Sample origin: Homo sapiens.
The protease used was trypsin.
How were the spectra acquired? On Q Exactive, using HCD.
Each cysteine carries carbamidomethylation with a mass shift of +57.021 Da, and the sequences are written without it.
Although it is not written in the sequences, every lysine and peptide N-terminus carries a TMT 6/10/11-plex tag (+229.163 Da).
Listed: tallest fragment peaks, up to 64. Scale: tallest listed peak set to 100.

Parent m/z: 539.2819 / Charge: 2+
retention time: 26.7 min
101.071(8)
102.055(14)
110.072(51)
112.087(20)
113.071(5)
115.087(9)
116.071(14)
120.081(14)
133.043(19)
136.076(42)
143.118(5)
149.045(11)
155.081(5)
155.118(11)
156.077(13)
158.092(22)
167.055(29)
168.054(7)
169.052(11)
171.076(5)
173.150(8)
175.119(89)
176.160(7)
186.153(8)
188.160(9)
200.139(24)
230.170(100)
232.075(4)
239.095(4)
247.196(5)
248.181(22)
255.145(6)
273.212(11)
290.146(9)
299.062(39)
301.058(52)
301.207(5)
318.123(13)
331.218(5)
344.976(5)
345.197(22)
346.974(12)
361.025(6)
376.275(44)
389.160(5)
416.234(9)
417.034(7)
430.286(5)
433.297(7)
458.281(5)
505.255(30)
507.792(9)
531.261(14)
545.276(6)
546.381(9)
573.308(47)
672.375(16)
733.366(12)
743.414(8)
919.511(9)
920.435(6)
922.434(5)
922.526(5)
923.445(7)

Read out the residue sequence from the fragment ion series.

At charge 2+, a precursor m/z of 539.2819 gives a neutral mass of 1076.549 Da.

The y-ion series, read from the C-terminus, with a start of 19.018 (water plus a proton):
y1 175.119: +156.101 = R
y? 505.255: +330.136 = a gap (residues unknown)
y? 733.366: +228.111 = possibly D + L/I, or E + V, or M + P
MH+ - last y ion: 344.19 = D with the terminal +229.16

b-ion ladder, read starting at the N-terminus, from a single proton (1.007):
b1 345.197: +344.190 = D with the terminal +229.16
b2 458.281: +113.084 = L/I
b3 573.308: +115.027 = D
b4 672.375: +99.067 = V
b5 743.414: +71.039 = A
From the last b ion to the whole peptide (MH+, less water): 316.13 = possibly C(+57.02) + R

Joining the ladders at b 743.414 and y 175.119: 160.03 = C(+57.02)

With a calculated mass of 1076.549 Da, DLDVACR is the matched peptide. The masses do not tell L from I, so that choice is not read from the ladders.

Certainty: 99%
Annotated peaks: 230.170 is whole tag, 175.119 is y1, 573.308 is b3, 505.255 is y4, 158.092 is y1-17, 345.197 is b1, 112.087 is imm(R-17), 133.043 is imm(C(cam)), 672.375 is b4, 318.123 is y2-17, 733.366 is y6, 743.414 is b5, 389.160 is y3-17, 430.286 is a2, 458.281 is b2